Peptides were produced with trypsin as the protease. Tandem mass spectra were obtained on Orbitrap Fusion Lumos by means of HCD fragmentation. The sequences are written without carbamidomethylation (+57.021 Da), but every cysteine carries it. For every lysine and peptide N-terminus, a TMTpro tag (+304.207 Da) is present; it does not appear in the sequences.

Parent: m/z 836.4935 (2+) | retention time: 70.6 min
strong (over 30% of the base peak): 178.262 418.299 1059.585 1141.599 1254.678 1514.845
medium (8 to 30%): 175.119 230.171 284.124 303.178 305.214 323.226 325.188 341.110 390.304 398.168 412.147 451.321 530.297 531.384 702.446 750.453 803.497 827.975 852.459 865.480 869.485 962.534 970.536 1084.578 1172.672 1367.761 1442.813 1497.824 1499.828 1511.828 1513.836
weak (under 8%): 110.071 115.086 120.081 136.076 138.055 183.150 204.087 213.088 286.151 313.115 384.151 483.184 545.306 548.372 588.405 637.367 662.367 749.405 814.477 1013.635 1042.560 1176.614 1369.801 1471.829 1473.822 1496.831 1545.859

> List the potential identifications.
LLGNTPLNLEQR
Match confidence: almost certain

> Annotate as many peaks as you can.
175.119 [y1] | 303.178 [y2] | 545.306 [y4] | 869.485 [y7] | 970.536 [y8] | 1084.578 [y9] | 1141.599 [y10] | 1254.678 [y11] | 418.299 [b1] | 531.384 [b2] | 588.405 [b3] | 702.446 [b4] | 803.497 [b5] | 1013.635 [b7] | 1369.801 [b10] | 286.151 [y2-NH3] | 852.459 [y7-NH3] | 390.304 [a1] | 827.975 [p-NH3(2+)] | 325.188 [int. PLN] | 305.214 [tag ion]

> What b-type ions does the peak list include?
b1, b2, b3, b4, b5, b7 and b10.

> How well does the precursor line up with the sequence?
Error in ppm: +5.0 (calculated m/z 836.4893).

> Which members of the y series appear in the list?
y1, y2, y4, y7, y8, y9, y10 and y11.